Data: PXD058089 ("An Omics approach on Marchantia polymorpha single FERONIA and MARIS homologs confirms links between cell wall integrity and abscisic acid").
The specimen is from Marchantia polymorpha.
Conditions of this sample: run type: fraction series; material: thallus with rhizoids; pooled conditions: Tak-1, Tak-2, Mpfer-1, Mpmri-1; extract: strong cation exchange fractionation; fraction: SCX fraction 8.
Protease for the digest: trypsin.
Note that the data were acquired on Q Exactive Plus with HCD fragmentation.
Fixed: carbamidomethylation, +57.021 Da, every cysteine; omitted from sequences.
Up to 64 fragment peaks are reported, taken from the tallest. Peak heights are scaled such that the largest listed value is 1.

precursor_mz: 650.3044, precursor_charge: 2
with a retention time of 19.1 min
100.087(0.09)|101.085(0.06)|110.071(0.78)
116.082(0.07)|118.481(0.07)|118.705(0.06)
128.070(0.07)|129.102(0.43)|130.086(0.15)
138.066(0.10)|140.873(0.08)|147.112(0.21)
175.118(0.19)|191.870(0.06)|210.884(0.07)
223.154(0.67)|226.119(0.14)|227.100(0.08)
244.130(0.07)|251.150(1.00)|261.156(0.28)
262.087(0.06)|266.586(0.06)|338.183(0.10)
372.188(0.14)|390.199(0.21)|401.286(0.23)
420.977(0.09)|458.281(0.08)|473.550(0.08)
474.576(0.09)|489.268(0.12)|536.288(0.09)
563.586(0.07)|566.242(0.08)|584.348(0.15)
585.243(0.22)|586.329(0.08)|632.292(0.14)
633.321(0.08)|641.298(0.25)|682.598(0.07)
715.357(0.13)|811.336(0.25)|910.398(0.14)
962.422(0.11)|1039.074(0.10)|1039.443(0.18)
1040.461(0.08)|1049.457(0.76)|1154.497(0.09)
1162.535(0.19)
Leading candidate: HLSSCPEVENK
Probability correct: 99%
Modified residues: only the fixed ones
Calculated monoisotopic mass: 1298.5925 Da
Error: +1.3 ppm
Share of listed intensity explained: 70%
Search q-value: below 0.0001
Measured neutral mass: 1298.594 Da
Explained peaks: y1 at 147.112; y2 at 261.156; y3 at 390.199; y4 at 489.268; y6 at 715.357; y8 at 962.422; y9 at 1049.457; y10 at 1162.535; b2 at 251.150; b3 at 338.183; b5 at 585.243; b7 at 811.336; b8 at 910.398; b9 at 1039.443; y1-H2O at 129.102; y1-NH3 at 130.086; y2-NH3 at 244.130; y3-H2O at 372.188; a2 at 223.154; p-H2O^2 at 641.298; int. PE at 227.100; immonium H at 110.071